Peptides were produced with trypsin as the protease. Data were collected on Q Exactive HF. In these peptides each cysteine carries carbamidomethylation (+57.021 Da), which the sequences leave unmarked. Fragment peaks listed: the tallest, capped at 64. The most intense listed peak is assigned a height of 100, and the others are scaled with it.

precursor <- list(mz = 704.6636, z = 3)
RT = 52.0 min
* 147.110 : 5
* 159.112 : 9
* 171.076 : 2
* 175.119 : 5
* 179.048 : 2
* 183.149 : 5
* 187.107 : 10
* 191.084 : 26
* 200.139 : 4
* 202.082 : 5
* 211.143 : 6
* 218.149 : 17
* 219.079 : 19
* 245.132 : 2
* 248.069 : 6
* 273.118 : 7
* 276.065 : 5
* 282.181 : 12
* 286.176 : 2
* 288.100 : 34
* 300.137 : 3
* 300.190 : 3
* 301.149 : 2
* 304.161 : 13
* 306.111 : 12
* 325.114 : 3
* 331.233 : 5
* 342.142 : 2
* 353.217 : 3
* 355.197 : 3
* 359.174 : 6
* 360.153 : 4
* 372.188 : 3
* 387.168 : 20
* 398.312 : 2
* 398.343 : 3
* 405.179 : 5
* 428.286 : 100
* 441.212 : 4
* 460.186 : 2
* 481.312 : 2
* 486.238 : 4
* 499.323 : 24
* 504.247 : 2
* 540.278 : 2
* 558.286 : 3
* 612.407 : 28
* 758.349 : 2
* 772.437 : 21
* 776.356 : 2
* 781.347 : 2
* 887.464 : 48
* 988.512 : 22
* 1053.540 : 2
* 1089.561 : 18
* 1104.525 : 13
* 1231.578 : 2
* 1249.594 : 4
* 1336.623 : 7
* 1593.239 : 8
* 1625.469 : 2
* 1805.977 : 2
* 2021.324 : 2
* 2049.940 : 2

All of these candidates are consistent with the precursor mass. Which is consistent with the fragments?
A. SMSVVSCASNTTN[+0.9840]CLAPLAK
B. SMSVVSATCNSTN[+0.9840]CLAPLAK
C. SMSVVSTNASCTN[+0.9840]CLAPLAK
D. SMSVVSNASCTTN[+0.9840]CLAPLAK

It's D: SMSVVSNASCTTN[+0.9840]CLAPLAK. Ion types: b and y; matched: 14 for A, 13 for B, 13 for C and 17 for D.

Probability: 99%
Annotation: y(1)+ at 147.110 | internal SV-CO at 159.112 | internal PL-CO at 183.149 | internal SV at 187.107 | a(2)+ at 191.084 | y(2)-H2O+ at 200.139 | internal SN at 202.082 | internal PL at 211.143 | y(2)+ at 218.149 | b(2)+ at 219.079 | internal SC at 248.069 | internal SNA at 273.118 | internal N[+0.9840]C at 276.065 | internal LAP at 282.181 | internal SVV at 286.176 | b(3)-H2O+ at 288.100 | internal VSN at 301.149 | b(3)+ at 306.111 | y(3)+ at 331.233 | internal APLA at 353.217 | internal SNAS at 360.153 | internal VSNA at 372.188 | b(4)-H2O+ at 387.168 | b(4)+ at 405.179 | y(4)+ at 428.286 | internal N[+0.9840]CLA at 460.186 | b(5)-H2O+ at 486.238 | y(5)+ at 499.323 | b(5)+ at 504.247 | y(6)+ at 612.407 | b(8)-H2O+ at 758.349 | y(7)+ at 772.437 | b(8)+ at 776.356 | y(8)+ at 887.464 | y(9)+ at 988.512 | y(10)+ at 1089.561 | y(11)-H2O+ at 1231.578 | y(11)+ at 1249.594 | y(12)+ at 1336.623